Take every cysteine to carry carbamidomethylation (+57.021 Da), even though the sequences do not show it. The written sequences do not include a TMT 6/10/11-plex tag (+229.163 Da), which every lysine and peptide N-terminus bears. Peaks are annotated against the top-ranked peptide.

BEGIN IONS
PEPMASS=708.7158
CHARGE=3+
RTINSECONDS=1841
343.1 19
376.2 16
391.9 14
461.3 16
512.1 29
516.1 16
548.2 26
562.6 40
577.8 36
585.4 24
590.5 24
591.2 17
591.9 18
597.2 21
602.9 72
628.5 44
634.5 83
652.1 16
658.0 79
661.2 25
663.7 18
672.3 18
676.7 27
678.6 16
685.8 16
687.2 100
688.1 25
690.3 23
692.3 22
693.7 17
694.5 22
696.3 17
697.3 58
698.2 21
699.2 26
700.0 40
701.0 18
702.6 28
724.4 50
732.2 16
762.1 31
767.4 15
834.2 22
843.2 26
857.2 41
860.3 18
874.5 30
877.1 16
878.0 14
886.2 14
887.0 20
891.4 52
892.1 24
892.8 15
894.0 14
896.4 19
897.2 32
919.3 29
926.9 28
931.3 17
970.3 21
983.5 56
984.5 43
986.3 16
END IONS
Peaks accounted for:
y6 697.3
y7 +C 857.2
b5++ 391.9
b8++ +LQM 577.8
b9++ +L 634.5
b14++ 926.9
y3 or b1 343.1
y15++ or b13++ 891.4
y6 isotope 698.2
Top candidate: IRPGELQMLCPQEAPR - 0.95
PTMs: only the fixed ones; Monoisotopic mass: 2123.1183 Da; Precursor mass error: +3.4 ppm; Matched intensity: 19%; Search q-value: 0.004; Source protein: Epidermal growth factor receptor kinase substrate 8-like protein 3 (EPS8L3, Q8TE67); Location: 562-577; Species: Homo sapiens

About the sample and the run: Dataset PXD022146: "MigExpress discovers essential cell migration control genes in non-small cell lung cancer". The sample was sourced from Homo sapiens. Conditions of this sample: material: cultured cells (cell lysate); medium: RPMI with 10% FBS. The proteins had been digested by trypsin. Fragmentation: CID; instrument: Orbitrap Fusion Lumos. Fragment m/z values are accurate only to about 0.5.